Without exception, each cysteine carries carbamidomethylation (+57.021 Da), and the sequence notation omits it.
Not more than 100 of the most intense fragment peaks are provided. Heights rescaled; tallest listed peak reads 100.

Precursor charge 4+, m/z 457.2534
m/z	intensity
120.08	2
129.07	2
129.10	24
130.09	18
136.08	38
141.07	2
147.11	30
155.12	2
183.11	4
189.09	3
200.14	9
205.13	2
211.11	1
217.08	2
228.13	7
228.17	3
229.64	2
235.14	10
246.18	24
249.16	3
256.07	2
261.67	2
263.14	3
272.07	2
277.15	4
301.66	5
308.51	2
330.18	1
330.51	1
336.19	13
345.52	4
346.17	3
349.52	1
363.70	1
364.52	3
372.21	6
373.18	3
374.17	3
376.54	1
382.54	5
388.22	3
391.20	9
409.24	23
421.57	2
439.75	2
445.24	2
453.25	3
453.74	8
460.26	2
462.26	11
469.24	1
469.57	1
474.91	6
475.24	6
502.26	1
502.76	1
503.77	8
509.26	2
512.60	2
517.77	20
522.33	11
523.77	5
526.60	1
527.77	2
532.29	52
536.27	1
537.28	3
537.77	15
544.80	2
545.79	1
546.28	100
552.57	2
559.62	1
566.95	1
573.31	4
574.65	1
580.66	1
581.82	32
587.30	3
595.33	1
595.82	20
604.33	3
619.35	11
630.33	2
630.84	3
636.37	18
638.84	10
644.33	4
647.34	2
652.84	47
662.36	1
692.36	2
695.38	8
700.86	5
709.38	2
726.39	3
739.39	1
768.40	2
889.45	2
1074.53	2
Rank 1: SERLTRYQGVNLYVK 0.99
Modifications: none
Error: -0.1 ppm
Bonds covered: 11 of 14
Protein match: Polyadenylate-binding protein (LOC113496349, A0A7E5VT50)
Measured neutral mass: 1824.984 Da
Residues the ladder does not order: S1-E2, L4-R6
Annotated peaks:
* 546.28 = b(9)^2
* 652.84 = b(11)^2
* 136.08 = Y immonium
* 147.11 = y(1)
* 129.10 = y(1)-H2O
* 246.18 = y(2)
* 409.24 = y(3)
* 517.77 = b(8)^2
* 595.82 = b(10)^2
* 636.37 = y(5)
* 130.09 = y(1)-NH3
* 537.77 = b(9)-NH3^2
* 522.33 = y(4)
* 619.35 = y(5)-NH3
* 235.14 = internal-YV-CO
* 391.20 = internal-NLY
* 200.14 = internal-NL-CO
* 453.74 = b(7)^2
* 228.13 = internal-NL
* 372.21 = b(6)^2
* 700.86 = b(12)-NH3^2
* 277.15 = internal-LY
* 644.33 = b(11)-NH3^2
* 345.52 = b(8)^3
* 228.17 = y(2)-H2O
* 537.28 = b(9)-H2O^2
* 726.39 = b(6)-NH3
* 249.16 = internal-LY-CO
* 263.14 = internal-YV
* 364.52 = b(9)^3
* 189.09 = a(2)
* 373.18 = b(3)
* 889.45 = b(7)-NH3
* 709.38 = b(12)^2
* 509.26 = b(8)-NH3^2
* 261.67 = y(4)^2
* 1074.53 = b(9)-NH3
* 205.13 = y(3)^2
* 217.08 = b(2)
* 363.70 = b(6)-NH3^2
* 469.24 = b(4)-NH3
* 662.36 = y(11)-NH3^2

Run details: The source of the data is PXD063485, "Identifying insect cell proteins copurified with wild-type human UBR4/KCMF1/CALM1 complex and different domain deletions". This one is from Trichoplusia ni. The sample: strain: High Five cells; material: purified recombinant human UBR4/KCMF1/CALM1 complex with copurified insect proteins; extract: HisTrap affinity and size-exclusion purification. The digestion used trypsin. Fragment spectra were generated by HCD and measured on Orbitrap Exploris 480.